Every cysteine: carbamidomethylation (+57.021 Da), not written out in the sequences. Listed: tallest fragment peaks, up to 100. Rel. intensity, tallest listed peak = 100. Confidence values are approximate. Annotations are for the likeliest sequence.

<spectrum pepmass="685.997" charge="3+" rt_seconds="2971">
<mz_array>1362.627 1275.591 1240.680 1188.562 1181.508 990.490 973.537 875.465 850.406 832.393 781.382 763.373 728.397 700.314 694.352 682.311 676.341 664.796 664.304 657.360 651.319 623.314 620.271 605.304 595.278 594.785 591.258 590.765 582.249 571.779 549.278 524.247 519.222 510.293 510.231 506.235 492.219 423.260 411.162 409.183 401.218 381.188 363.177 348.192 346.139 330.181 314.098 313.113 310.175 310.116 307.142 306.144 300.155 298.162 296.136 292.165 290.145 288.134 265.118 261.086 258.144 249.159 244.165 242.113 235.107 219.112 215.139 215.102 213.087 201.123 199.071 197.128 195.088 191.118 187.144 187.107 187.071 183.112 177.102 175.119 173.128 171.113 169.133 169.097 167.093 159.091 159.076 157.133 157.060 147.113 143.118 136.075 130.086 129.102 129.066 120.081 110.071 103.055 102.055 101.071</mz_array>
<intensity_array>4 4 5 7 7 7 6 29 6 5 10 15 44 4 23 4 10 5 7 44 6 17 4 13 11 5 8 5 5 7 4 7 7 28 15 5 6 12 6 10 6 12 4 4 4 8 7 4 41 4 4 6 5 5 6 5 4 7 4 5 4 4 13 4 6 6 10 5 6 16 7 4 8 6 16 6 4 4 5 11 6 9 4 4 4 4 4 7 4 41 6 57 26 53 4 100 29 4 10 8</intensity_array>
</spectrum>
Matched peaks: {"147.113": "y1", "310.175": "y2", "423.260": "y3", "510.293": "y4", "657.360": "y5", "728.397": "y6", "875.465": "y7", "990.490": "y8", "1188.562": "y10", "594.785": "y10 2+", "1275.591": "y11", "1362.627": "y12", "215.102": "b2", "409.183": "b4", "510.231": "b5", "623.314": "b6", "694.352": "b7", "781.382": "b8", "1181.508": "b12", "591.258": "b12 2+", "664.796": "b13 2+", "700.314": "b14 2+", "129.102": "y1-H2O", "130.086": "y1-NH3", "292.165": "y2-H2O", "492.219": "b5-H2O", "605.304": "b6-H2O", "676.341": "b7-H2O", "763.373": "b8-H2O", "850.406": "b9-H2O", "582.249": "b12-H2O 2+", "187.107": "a2", "381.188": "a4", "159.076": "AS internal", "167.093": "GH-CO internal", "173.128": "SL-CO internal", "183.112": "SL-H2O internal", "187.144": "TL-CO internal", "191.118": "FA-CO internal", "195.088": "GH internal", "197.128": "TL-H2O internal", "199.071": "N(-nh3)T internal", "201.123": "SL internal", "215.139": "TL internal", "219.112": "FA internal", "235.107": "FS internal", "288.134": "AFS-H2O internal", "296.136": "GHT internal", "306.144": "AFS internal", "310.116": "DGH internal", "314.098": "N(-nh3)TD internal", "330.181": "FSL-H2O internal", "348.192": "FSL internal", "411.162": "DGHT internal", "110.071": "imm(H)", "120.081": "imm(F)", "136.075": "imm(Y)"}
Peptide call: VDGHTLASSN(-nh3)TDFAFSLYK
Probability correct: 0.75
Alternatives: something unlisted (prob. 0.25)
Neutral mass: 2054.969 Da

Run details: Digestion was done with trypsin. What were the spectra measured on? Q Exactive HF-X.